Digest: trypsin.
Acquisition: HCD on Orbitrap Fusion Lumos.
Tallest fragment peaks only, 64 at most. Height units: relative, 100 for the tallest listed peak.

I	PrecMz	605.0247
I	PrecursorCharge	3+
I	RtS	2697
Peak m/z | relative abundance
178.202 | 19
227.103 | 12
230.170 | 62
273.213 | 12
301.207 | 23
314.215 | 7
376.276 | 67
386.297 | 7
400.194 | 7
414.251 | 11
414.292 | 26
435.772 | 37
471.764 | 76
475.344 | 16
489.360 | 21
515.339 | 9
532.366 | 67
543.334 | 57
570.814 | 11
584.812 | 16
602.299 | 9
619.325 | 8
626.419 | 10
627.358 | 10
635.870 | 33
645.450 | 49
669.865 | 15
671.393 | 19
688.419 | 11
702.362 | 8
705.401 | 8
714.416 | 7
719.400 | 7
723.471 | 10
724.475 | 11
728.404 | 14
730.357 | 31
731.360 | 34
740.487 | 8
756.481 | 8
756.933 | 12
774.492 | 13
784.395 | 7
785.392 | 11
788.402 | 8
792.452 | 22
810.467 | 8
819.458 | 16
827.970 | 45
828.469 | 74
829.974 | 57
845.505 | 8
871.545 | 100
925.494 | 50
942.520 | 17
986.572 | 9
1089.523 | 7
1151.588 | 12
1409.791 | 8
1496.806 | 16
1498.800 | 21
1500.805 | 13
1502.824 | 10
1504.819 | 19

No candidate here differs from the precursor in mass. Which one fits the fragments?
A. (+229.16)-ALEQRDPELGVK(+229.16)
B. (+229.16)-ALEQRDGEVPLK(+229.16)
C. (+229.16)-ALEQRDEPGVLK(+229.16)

Answer: A ((+229.16)-ALEQRDPELGVK(+229.16)).

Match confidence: 0.99
Interpreted peaks:
- 227.103: internal PE
- 230.170: cleaved tag
- 273.213: a1
- 301.207: b1
- 376.276: y1
- 386.297: a2
- 400.194: internal QRD
- 414.251: b5(2+)
- 414.292: b2
- 471.764: b6(2+)
- 475.344: y2
- 515.339: a3
- 532.366: y3
- 543.334: b3
- 584.812: b8(2+)
- 627.358: y9-17(2+)
- 635.870: y9(2+)
- 645.450: y4
- 669.865: b10(2+)
- 671.393: b4
- 719.400: b11(2+)
- 756.481: y5-18
- 756.933: y11(2+)
- 774.492: y5
- 810.467: b5-17
- 871.545: y6
- 925.494: b6-17
- 942.520: b6
- 986.572: y7
- 1151.588: b8-17